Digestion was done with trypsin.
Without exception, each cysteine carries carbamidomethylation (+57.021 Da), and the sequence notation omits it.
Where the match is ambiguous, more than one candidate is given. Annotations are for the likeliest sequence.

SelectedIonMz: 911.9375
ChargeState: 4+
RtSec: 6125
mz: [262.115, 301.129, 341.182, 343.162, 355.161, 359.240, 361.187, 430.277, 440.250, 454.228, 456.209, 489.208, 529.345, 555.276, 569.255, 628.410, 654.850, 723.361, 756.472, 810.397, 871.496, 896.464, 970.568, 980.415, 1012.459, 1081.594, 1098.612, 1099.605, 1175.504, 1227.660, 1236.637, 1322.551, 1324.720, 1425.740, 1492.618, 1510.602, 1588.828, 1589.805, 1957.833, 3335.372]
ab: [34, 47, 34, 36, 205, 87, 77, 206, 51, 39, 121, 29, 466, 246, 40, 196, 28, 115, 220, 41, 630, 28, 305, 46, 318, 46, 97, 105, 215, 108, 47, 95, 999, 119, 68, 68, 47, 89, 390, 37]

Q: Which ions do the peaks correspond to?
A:
359.240 y3+ +LAR
430.277 y4+ +A
529.345 y5+ +V
628.410 y6+ +V
756.472 y7+ +Q
871.496 y8+ +D
970.568 y9+ +V
1227.660 y11+ +EQ
1324.720 y12+ +P
1588.828 y14+ +YT
341.182 b4+
440.250 b5+ +V
555.276 b6+ +D
723.361 b8+ +PA
810.397 b9+ +S
1012.459 b11+ +SD
1322.551 b13+ +YM(ox)
1957.833 b18+
1081.594 y10-NH3+
1492.618 b15-H2O+
301.129 internal WN
343.162 internal QVD
355.161 internal PEQ
361.187 internal NFV
454.228 internal PEQV
456.209 internal TPEQ
489.208 internal STWN
569.255 internal PEQVD

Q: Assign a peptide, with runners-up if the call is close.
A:
- VPGSVDPASSDYM(ox)STWNFVYTPEQVDQVVALAR, 99%

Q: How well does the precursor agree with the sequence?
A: theoretical_mz=911.9358; error=+1.9 ppm.

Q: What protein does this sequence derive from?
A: Lysophospholipase (SMACR_00918, A0A8S8ZPS0), residues 757 to 789.

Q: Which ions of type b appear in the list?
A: b4, b5, b6, b8, b9, b11, b13 and b18.